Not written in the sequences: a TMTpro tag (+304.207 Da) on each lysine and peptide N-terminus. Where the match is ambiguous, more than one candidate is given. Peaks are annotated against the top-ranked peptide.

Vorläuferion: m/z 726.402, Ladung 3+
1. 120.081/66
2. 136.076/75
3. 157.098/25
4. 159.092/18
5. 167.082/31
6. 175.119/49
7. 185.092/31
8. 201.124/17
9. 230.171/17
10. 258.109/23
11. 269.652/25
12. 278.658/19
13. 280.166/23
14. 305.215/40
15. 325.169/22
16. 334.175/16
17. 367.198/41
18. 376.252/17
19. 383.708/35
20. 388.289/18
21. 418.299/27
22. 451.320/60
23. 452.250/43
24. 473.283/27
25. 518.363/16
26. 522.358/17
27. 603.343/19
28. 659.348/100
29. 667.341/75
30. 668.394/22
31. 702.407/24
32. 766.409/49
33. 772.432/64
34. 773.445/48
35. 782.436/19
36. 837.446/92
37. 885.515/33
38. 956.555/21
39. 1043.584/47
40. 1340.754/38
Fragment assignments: {"y1": 175.119, "y5": 473.283, "y7": 659.348, "y8": 772.432, "y9": 885.515, "y10": 956.555, "y11": 1043.584, "y14": 1340.754, "b1": 452.250, "b3": 667.341, "b4": 766.409, "b5": 837.446, "b3-CH4SO": 603.343, "b4-CH4SO": 702.407, "b5-CH4SO": 773.445, "int. VG": 157.098, "int. PS-H2O": 167.082, "int. PS": 185.092, "int. SL": 201.124, "int. GEA": 258.109, "tag ion": 305.215}
Putative peptide: M[+15.9949]SQVAPSLSALIGEAVGAR (confidence 99%)
Intensity explained: 62%
Bond coverage: 11 of 18
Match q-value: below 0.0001
Source protein: Nucleolar protein 56 (NOP56, O00567)
Organism: Homo sapiens
Measured neutral mass: 2176.184 Da
Residues whose order the peaks leave open: S2-Q3, P6-L8, G13-E14, A15-A18

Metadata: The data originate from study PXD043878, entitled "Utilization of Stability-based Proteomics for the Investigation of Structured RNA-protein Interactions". The analysed material came from Homo sapiens. Experimental condition: strain: LNCaP; material: nuclear lysate. Cleavage enzyme: trypsin. Instrument = Orbitrap Exploris 480; fragmentation = HCD.